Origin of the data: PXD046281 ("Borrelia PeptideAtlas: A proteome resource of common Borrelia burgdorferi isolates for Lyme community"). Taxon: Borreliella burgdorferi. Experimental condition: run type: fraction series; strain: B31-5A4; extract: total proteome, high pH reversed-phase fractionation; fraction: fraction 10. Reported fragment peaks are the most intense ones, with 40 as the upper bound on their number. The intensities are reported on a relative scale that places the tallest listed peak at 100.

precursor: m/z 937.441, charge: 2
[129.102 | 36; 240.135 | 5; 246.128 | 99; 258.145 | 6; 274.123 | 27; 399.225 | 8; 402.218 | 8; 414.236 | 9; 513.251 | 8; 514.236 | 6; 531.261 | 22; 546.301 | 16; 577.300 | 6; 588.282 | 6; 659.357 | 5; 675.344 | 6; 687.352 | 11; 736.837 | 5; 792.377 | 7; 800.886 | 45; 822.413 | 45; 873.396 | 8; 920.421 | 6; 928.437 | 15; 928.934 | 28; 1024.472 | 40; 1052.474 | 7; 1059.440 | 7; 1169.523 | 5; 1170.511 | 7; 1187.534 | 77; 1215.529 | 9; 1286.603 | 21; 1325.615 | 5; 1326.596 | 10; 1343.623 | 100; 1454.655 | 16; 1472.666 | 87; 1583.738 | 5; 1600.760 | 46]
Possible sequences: {"C(cam)IKEGVYSDFENREK": "99%"}
Mods: carbamidomethylation on C1; Calculated mass: 1872.8676 Da; Bond coverage: 9 of 14; Stretches of unproven order: C1-I2, S8-D9, N12-K15
Labelled peaks: y1-H2O (129.102); a2 (246.128); y2-H2O (258.145); b2 (274.123); b3 (402.218); int KEGV (414.236); b4-H2O (513.251); b4-NH3 (514.236); b4 (531.261); y4 (546.301); b5 (588.282); a6 (659.357); y5 (675.344); b6 (687.352); y12++ (736.837); y13-NH3++ (792.377); y13++ (800.886); y6 (822.413); b8-NH3 (920.421); prec-H2O++ (928.437); prec-NH3++ (928.934); y8 (1024.472); b9 (1052.474); y9-H2O (1169.523); y9-NH3 (1170.511); y9 (1187.534); y10 (1286.603); y11-H2O (1325.615); y11-NH3 (1326.596); y11 (1343.623); y12-H2O (1454.655); y12 (1472.666); y13-NH3 (1583.738); y13 (1600.760)